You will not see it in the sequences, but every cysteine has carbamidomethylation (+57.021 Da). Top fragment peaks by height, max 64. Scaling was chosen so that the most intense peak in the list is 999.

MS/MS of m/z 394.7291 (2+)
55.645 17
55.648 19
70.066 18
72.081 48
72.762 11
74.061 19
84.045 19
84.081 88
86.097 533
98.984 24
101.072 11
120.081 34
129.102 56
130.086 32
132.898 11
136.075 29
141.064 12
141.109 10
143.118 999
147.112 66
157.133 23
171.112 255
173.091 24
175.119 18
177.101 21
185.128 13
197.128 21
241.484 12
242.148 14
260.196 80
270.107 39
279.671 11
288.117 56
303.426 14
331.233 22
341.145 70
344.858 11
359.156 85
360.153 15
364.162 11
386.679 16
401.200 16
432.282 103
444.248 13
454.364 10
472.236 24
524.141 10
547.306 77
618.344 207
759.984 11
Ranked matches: {"GLADTALK": 0.99}
Modified residues: none
Chemical formula: C34H61N9O12
Monoisotopic mass: 787.4440 Da
Cleavages seen: 6 of 7
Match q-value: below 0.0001
Protein: DNA-directed RNA polymerase subunit beta' (rpoC, A0ABM5M3F4)
Organism: Bacillus atrophaeus
Neutral mass: 787.444 Da
Order not shown by the fragments: G1-L2
Peak annotations: 74.061 = imm(T); 84.081 = imm(K-17); 86.097 = imm(L/I); 129.102 = y1-18; 130.086 = y1-17; 143.118 = a2; 147.112 = y1; 157.133 = internal LA-28; 171.112 = b2; 173.091 = internal TA; 185.128 = internal LA; 242.148 = b3; 260.196 = y2; 270.107 = internal ADT-18; 288.117 = internal ADT; 331.233 = y3; 359.156 = internal ADTA; 401.200 = internal LADT; 432.282 = y4; 547.306 = y5; 618.344 = y6

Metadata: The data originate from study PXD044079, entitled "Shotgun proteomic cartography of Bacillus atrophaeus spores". The sample was prepared from Bacillus atrophaeus ATCC 9372. Sample details: strain: ATCC 9372; material: spores; extract: SDS-PAGE single band, trypsin digest. Proteins were proteolysed with trypsin. The measurements were made on Q Exactive HF.